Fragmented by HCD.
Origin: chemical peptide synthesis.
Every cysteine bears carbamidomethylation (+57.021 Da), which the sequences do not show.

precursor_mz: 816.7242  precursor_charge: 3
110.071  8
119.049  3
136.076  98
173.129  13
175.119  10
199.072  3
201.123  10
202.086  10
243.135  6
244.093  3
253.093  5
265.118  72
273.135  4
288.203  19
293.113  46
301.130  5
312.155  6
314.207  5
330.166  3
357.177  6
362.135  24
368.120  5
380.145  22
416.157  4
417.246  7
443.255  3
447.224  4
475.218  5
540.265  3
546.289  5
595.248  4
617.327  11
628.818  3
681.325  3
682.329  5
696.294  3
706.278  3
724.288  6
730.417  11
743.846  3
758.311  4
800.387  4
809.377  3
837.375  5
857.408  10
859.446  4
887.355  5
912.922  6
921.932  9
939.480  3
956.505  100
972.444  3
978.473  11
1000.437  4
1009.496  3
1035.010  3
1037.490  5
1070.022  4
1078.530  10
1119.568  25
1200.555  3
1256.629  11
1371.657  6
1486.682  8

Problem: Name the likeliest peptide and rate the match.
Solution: YESLLENLDDHYPELAEELR, probability 99%

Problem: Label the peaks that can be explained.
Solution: 175.12 (y1); 288.20 (y2); 417.25 (y3); 546.29 (y4); 617.33 (y5); 730.42 (y6); 859.45 (y7); 956.51 (y8); 1119.57 (y9); 1256.63 (y10); 628.82 (y10^2); 1371.66 (y11); 1486.68 (y12); 743.85 (y12^2); 800.39 (y13^2); 857.41 (y14^2); 921.93 (y15^2); 978.47 (y16^2); 1035.01 (y17^2); 1078.53 (y18^2); 293.11 (b2); 380.15 (b3); 939.48 (y8-17); 912.92 (y15-18^2); 1070.02 (y18-17^2); 362.14 (b3-18); 475.22 (b4-18); 265.12 (a2); 173.13 (internal SL-28); 201.12 (internal SL); 243.14 (internal LE); 244.09 (internal EN); 253.09 (internal DH); 273.14 (internal HY-28); 301.13 (internal HY); 312.16 (internal ESL-18); 314.21 (internal SLL); 330.17 (internal ESL); 357.18 (internal LEN); 368.12 (internal DDH); 416.16 (internal DHY); 540.27 (internal PELAE); 110.07 (Imm-H); 136.08 (Imm-Y)

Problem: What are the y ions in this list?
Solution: y1, y2, y3, y4, y5, y6, y7, y8, y9, y10, y11, y12, y13, y14, y15, y16, y17 and y18.

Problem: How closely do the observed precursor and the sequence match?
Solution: With a calculated m/z of 816.7237, the error comes to +0.6 ppm.

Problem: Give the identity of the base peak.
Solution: m/z 956.505: y8, the last 8 residues (PELAEELR), charge 1+.